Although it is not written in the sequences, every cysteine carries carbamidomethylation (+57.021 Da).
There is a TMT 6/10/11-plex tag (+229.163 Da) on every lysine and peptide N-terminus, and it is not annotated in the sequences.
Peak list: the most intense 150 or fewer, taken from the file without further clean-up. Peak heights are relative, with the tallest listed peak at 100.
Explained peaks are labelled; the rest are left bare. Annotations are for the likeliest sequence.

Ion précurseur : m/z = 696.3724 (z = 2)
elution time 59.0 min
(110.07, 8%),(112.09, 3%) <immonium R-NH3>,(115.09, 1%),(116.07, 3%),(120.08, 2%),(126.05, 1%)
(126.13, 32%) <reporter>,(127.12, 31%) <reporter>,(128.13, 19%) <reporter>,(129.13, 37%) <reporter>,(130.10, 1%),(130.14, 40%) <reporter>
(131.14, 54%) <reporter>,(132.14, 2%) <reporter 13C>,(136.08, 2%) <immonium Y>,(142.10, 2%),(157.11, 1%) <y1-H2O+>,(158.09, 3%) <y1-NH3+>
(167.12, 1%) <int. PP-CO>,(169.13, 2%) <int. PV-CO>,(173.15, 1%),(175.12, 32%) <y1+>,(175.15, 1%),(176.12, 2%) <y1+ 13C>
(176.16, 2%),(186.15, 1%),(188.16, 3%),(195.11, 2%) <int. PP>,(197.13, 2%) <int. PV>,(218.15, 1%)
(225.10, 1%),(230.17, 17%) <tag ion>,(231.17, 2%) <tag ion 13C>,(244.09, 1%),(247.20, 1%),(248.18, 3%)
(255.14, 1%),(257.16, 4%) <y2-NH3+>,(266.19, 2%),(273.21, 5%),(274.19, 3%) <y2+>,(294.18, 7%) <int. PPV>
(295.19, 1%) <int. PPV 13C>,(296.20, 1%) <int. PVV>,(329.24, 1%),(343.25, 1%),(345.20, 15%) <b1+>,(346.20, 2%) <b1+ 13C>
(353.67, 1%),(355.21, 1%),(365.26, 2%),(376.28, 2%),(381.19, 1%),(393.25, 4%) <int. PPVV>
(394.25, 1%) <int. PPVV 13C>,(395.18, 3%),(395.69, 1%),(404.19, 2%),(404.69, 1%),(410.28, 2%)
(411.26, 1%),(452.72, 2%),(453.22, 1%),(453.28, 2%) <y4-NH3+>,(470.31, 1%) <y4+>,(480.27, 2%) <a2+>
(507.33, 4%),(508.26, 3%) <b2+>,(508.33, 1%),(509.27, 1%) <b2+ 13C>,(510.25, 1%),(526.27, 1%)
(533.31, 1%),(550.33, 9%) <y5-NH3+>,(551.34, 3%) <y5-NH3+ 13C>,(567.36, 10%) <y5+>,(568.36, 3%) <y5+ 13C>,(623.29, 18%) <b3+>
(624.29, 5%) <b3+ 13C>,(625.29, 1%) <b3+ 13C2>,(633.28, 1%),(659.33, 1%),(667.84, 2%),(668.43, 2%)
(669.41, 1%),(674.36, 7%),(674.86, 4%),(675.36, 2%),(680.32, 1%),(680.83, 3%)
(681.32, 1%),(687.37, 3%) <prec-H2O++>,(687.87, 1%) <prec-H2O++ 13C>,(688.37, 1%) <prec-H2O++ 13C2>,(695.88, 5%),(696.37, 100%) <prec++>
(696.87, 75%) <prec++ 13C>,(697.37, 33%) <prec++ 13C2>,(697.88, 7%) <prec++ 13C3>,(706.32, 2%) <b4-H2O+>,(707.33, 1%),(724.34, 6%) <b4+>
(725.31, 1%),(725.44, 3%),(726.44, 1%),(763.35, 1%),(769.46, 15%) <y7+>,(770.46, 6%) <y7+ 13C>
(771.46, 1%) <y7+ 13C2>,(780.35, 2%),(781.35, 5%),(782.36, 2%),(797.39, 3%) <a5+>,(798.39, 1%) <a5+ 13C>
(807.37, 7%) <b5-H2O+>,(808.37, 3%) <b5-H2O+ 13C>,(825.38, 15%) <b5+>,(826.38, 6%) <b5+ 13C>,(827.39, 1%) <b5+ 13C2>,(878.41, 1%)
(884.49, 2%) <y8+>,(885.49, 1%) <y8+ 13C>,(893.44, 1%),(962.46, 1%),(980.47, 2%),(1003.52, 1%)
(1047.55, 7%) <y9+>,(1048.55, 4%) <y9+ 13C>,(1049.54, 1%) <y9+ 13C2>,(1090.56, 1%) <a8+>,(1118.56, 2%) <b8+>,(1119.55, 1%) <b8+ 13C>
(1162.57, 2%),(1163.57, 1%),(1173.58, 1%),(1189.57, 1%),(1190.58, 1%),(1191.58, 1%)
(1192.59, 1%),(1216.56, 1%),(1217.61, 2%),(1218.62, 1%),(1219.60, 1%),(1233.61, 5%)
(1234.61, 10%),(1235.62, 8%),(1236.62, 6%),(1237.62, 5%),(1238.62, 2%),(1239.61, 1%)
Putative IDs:
1) DYDTTPPVVR, high, 99%
Chemical formula: C59[13C]4H99N14[15N]O20; Monoisotopic mass: 1390.7295 Da; Share of listed intensity explained: 80%; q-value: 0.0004; Measured neutral mass: 1390.730 Da; Residues whose order the peaks leave open: P7-V8

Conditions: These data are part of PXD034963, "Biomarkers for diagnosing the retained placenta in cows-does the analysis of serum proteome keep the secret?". The material is from Bos taurus. The sample: material: serum; time: 12-24 h after calving; mixed groups: retained placenta and physiologic puerperium samples plus pooled internal standard. Protein digestion was performed with trypsin. The peptides were measured on Q Exactive.